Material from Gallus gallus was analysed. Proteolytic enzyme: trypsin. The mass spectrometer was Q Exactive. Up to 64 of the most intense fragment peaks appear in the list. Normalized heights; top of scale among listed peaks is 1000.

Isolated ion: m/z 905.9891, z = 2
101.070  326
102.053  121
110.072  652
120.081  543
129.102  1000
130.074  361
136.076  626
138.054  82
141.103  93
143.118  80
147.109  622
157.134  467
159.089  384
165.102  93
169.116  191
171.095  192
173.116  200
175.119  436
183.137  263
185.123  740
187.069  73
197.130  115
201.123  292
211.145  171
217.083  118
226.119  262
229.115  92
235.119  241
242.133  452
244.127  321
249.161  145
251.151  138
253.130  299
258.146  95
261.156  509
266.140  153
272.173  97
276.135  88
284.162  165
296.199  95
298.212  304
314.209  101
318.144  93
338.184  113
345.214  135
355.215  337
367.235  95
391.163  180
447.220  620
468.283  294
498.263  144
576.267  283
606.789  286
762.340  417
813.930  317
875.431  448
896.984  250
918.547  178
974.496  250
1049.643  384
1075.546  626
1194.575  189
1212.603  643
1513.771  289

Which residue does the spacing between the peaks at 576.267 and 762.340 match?
For a gap of 186.073, the match is tryptophan (W), with residue mass 186.079.

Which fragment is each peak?
110.072 [H immonium]; 129.102 [y1-H2O]; 157.134 [a2]; 201.123 [int. IS]; 244.127 [y2-NH3]; 251.151 [int. LH]; 261.156 [y2]; 296.199 [int. LIS-H2O]; 298.212 [b3]; 314.209 [int. LIS]; 338.184 [int. HTV]; 367.235 [b4-H2O]; 447.220 [y4]; 468.283 [b5-H2O]; 576.267 [y5]; 762.340 [y6]; 813.930 [y14^2]; 875.431 [y7]; 896.984 [parent-H2O^2]; 918.547 [b9-H2O]; 974.496 [y8]; 1049.643 [b10]; 1075.546 [y9]; 1212.603 [y10]; 1513.771 [y13]

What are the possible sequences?
ALISTLHTVLWEGENK
ID confidence: almost certain, 99%